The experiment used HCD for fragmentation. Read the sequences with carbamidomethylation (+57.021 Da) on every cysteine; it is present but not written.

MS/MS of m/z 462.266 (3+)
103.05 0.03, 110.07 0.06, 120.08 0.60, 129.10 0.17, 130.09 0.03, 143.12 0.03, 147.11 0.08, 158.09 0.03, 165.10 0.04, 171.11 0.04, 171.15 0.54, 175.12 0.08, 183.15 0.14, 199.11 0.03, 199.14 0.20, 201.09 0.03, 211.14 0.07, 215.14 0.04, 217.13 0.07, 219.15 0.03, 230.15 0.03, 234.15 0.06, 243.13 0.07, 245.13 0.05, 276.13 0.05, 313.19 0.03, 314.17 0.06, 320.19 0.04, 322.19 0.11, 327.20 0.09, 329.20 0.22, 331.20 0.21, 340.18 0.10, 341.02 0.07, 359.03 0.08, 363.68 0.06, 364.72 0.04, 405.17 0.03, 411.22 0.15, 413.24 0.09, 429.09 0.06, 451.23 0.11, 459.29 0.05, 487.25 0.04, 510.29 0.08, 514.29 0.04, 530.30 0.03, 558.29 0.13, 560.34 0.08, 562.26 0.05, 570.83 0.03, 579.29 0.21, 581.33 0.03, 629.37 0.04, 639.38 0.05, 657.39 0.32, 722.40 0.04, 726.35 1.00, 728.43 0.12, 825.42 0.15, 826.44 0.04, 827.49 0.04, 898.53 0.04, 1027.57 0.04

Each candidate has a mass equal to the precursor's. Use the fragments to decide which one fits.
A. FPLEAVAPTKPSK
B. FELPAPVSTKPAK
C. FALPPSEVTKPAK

A.

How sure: 99%
Fragment assignments: [(120.08, "Imm-F"), (129.10, "y1-H2O"), (130.09, "y1-NH3"), (147.11, "y1"), (217.13, "a2"), (230.15, "y4(2+)"), (234.15, "y2"), (245.13, "b2"), (313.19, "y3-H2O"), (314.17, "y3-NH3"), (320.19, "y6-H2O(2+)"), (327.20, "internal-PTK"), (329.20, "y6(2+)"), (331.20, "y3"), (340.18, "internal-PLE"), (364.72, "y7(2+)"), (411.22, "internal-PLEA"), (413.24, "y12(3+)"), (459.29, "y4"), (487.25, "b4"), (510.29, "internal-PLEAV"), (514.29, "y10(2+)"), (530.30, "a5"), (558.29, "b5"), (560.34, "y5"), (570.83, "y11(2+)"), (581.33, "internal-PLEAVA"), (639.38, "y6-H2O"), (657.39, "y6"), (728.43, "y7"), (827.49, "y8"), (898.53, "y9"), (1027.57, "y10")]